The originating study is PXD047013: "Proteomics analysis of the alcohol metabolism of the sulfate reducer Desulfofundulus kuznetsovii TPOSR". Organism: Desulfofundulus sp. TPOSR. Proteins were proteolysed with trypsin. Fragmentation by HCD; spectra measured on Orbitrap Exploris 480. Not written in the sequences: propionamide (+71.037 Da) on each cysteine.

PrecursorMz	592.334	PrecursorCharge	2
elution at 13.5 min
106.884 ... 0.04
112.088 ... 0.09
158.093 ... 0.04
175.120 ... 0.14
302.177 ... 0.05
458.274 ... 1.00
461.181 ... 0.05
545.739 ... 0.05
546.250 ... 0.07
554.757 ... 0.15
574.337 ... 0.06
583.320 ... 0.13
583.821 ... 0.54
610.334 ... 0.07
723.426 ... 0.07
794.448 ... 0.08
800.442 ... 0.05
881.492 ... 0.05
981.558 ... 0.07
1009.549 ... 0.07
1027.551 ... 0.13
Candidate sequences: {"RLNPEIASQR": "very strong"}
Elemental formula: C49H86N18O16
Theoretical neutral mass: 1182.6469 Da
Share of listed intensity explained: 53%
Cleavages seen: 7 of 9
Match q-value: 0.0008
Protein match: glutamate synthase (NADPH) (SAMN02745219_02639, A0A1M6JKX7)
Protein positions: 441-450
Order not fixed by the main ion series: L2-N3, P4-E5
What each peak is: 583.821 is p-NH3++, 175.120 is y1, 583.320 is p-H2O++, 1027.551 is y9, 112.088 is R-NH3 immonium, 794.448 is b7, 981.558 is a9, 723.426 is b6, 610.334 is b5, 1009.549 is b9, 574.337 is y5, 881.492 is b8, 800.442 is y7, 158.093 is y1-NH3